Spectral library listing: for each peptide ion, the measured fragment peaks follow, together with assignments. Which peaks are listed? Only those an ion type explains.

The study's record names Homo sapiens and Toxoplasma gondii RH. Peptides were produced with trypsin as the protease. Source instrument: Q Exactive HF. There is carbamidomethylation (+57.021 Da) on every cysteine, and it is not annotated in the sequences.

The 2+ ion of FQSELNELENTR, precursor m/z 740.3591
120.081 : 5 (immonium F)
175.119 : 9 (y1)
519.253 : 4 (y4)
632.336 : 11 (y5)
744.358 : 13 (y6-NH3)
761.378 : 8 (y6)
875.424 : 26 (y7)
988.506 : 34 (y8)
1204.580 : 100 (y10)
Posterior probability: 99%

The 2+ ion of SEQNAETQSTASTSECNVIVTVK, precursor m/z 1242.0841
314.145 : 3 (internal-QNA)
345.141 : 4 (b3)
347.230 : 18 (y3)
442.164 : 5 (b4-NH3)
446.298 : 22 (y4)
459.182 : 6 (b4)
513.195 : 10 (b5-NH3)
530.222 : 26 (b5)
559.383 : 26 (y5)
641.249 : 14 (b6-H2O)
658.453 : 8 (y6)
659.265 : 13 (b6)
742.296 : 21 (b7-H2O)
760.307 : 16 (b7)
772.494 : 9 (y7)
870.359 : 14 (b8-H2O)
888.378 : 10 (b8)
932.534 : 20 (y8)
957.402 : 10 (b9-H2O)
1058.448 : 8 (b10-H2O)
1061.562 : 24 (y9)
1148.606 : 48 (y10)
1249.654 : 32 (y11)
1336.684 : 94 (y12)
1407.716 : 68 (y13)
1508.766 : 69 (y14)
1595.800 : 100 (y15)
1824.917 : 55 (y17)
Posterior probability: 99%